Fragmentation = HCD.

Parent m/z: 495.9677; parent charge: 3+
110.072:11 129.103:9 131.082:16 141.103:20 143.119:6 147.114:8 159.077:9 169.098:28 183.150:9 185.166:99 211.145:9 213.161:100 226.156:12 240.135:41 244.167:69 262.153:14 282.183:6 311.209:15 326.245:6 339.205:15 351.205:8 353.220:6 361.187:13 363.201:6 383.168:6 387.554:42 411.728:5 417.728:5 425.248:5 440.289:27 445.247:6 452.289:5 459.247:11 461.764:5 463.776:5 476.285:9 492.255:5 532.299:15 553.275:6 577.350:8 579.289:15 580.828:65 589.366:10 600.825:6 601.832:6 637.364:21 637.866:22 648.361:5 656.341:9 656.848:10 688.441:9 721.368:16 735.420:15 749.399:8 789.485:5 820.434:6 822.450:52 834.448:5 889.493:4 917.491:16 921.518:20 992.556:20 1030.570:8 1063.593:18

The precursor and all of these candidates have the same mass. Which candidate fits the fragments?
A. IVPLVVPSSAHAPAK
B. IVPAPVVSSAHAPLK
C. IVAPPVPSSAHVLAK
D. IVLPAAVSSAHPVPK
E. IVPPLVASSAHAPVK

Choose D, IVLPAAVSSAHPVPK. The number of matched b and y ions is 6 for A, 3 for B, 3 for C, 15 for D and 3 for E.

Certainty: 99%
Fragment assignments: 147.114 = y(1), 244.167 = y(2), 440.289 = y(4), 577.350 = y(5), 735.420 = y(7), 822.450 = y(8), 411.728 = y(8)^2+, 921.518 = y(9), 992.556 = y(10), 1063.593 = y(11), 532.299 = y(11)^2+, 580.828 = y(12)^2+, 387.554 = y(12)^3+, 637.364 = y(13)^2+, 425.248 = y(13)^3+, 213.161 = b(2), 326.245 = b(3), 129.103 = y(1)-H2O, 226.156 = y(2)-H2O, 185.166 = a(2), 141.103 = int PA-CO, 169.098 = int PA, 183.150 = int LP-CO, 211.145 = int LP, 240.135 = int PAA, 282.183 = int LPA, 339.205 = int PAAV, 353.220 = int LPAA, 383.168 = int SSAH, 110.072 = imm(H), 637.866 = y(13)^2+ isotope
Likely co-fragmented peptide: SAQFEHTVLITSR (3+, m/z 496.93): 159.077 = b(2), 262.153 = y(2), 363.201 = y(3), 476.285 = y(4), 589.366 = y(5), 688.441 = y(6), 789.485 = y(7)